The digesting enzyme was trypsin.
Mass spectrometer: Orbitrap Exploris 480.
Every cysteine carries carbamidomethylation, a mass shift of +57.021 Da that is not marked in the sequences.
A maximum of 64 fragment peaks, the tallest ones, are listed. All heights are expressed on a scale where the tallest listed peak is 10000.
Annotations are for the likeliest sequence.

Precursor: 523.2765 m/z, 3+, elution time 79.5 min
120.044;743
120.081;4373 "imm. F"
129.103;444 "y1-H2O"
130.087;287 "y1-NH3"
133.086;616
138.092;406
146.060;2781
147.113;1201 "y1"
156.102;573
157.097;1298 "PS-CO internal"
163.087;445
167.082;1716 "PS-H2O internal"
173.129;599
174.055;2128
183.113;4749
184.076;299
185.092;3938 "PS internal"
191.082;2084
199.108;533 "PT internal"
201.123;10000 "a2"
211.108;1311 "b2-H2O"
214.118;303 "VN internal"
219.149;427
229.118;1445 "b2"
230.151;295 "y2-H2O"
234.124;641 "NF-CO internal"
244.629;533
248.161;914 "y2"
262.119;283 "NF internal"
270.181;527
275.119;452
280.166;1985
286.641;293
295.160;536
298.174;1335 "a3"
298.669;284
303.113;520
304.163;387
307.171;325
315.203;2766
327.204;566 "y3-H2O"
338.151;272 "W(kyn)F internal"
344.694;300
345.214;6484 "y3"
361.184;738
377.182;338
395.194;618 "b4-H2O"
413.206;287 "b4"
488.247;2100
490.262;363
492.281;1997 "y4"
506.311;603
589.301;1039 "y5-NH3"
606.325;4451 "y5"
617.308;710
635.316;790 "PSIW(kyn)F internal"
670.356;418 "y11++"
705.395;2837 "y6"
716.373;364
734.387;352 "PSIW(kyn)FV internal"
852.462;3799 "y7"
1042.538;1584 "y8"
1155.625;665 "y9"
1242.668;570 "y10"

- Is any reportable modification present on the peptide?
  Yes, modified as follows: oxidation to kynurenine on W6.

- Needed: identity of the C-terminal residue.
  Lysine, i.e. K.

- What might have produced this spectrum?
  1. EVPSIW(kyn)FVNFPTK	very likely

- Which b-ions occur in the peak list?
  b2 and b4.

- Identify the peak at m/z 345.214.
  m/z 345.214: y3, the last 3 residues (PTK), charge 1+.

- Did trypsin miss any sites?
  No missed sites.